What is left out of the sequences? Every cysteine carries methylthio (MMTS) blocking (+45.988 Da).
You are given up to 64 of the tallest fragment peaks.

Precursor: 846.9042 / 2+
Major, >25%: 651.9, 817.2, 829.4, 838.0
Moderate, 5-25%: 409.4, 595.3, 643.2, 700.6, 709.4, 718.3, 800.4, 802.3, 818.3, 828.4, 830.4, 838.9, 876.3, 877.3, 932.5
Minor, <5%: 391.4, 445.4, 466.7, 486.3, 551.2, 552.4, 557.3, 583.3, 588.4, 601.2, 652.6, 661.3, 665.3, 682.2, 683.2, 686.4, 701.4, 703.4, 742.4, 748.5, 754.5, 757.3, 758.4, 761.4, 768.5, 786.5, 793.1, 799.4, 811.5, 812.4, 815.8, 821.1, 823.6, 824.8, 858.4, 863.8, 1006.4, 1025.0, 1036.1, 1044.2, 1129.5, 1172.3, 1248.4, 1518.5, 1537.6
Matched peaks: 703.4 y5, 817.2 y6 +N, 932.5 y7 +N[Deamidated], 466.7 y7^2+, 595.3 y10^2+ +GAE, 651.9 y11^2+ +I, 709.4 y12^2+ +D, 761.4 b7, 876.3 b8 +N[Deamidated], 1248.4 b11 +NEE, 1518.5 b13 +NR, 799.4 y6-H2O, 800.4 y6-NH3, 1172.3 y10-NH3, 486.3 b4-H2O, 858.4 b8-H2O, 643.2 y11-H2O^2+ or y11-NH3^2+, 838.0 precursor-H2O^2+, 818.3 y6 13C, 877.3 b8 13C
First choice: FKDIGAEN[Deamidated]NEENRR
Confidence: confident
Mods: deamidation on N8 | Formula: C69H109N23O27 | Calculated monoisotopic mass: 1691.7863 Da | Mass error: +4.4 ppm | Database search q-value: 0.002 | Neutral mass: 1691.794 Da | Stretches of unproven order: F1-K2, G5-E7, N12-R13

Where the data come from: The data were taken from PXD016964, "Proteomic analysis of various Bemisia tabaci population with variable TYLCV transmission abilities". Taxon: Bemisia tabaci. Adults ground in liquid nitrogen, TCA-acetone precipitation, urea solubilisation, DTT reduction, MMTS blocking, trypsin digestion, SPE desalting; nanoLC C18 on LTQ Orbitrap Velos, top-10 DDA, triplicate injections with blanks. Sample conditions: material: whole adult insects; medium: cotton seedlings. The proteins were cleaved with trypsin. Data acquired on LTQ Orbitrap Velos. Fragment tolerance: 0.5 m/z.